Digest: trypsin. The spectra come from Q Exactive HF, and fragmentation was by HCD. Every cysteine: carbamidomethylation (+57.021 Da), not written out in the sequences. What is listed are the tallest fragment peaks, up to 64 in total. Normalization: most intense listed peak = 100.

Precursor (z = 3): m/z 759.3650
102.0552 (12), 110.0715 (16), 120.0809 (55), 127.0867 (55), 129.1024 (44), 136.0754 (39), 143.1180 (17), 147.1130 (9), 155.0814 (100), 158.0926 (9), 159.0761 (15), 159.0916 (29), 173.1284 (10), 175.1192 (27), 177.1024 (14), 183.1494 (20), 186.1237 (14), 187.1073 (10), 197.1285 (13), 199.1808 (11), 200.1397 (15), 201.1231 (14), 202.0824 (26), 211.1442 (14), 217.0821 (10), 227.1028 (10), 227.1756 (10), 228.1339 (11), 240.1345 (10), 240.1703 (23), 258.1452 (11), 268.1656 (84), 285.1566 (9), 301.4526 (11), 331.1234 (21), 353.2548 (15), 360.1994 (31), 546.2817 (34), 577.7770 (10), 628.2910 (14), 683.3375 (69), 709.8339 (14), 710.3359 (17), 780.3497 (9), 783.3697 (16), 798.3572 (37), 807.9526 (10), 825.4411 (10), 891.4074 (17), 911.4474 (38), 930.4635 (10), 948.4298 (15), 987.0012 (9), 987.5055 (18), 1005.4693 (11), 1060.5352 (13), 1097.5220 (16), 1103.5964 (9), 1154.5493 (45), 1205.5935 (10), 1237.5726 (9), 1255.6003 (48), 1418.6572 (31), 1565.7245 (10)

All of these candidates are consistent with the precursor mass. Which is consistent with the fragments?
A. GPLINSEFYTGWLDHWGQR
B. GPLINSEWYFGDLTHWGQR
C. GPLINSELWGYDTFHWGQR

A. Count the b and y ions that match: 18 for A, 10 for B and 10 for C.

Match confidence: near certain, 99%
Marked peaks: imm E 102.0552; imm H 110.0715; imm F 120.0809; a2 127.0867; imm Y 136.0754; b2 155.0814; y1-NH3 158.0926; int(TG) 159.0761; imm W 159.0916; y1 175.1192; int(PL-CO) 183.1494; int(LI-CO) 199.1808; int(IN-CO) 200.1397; int(NS) 202.0824; int(PL) 211.1442; int(SE) 217.0821; int(LI) 227.1756; int(IN) 228.1339; a3 240.1703; b3 268.1656; int(NSE) 331.1234; y3 360.1994; y4 546.2817; y9^2 577.7770; y5 683.3375; y11^2 709.8339; y11^2+i 710.3359; y6-H2O 780.3497; y12^2 783.3697; y6 798.3572; y14^2 891.4074; y7 911.4474; y15^2 948.4298; y8 1097.5220; y9 1154.5493; y10-H2O 1237.5726; y10 1255.6003; y11 1418.6572; y12 1565.7245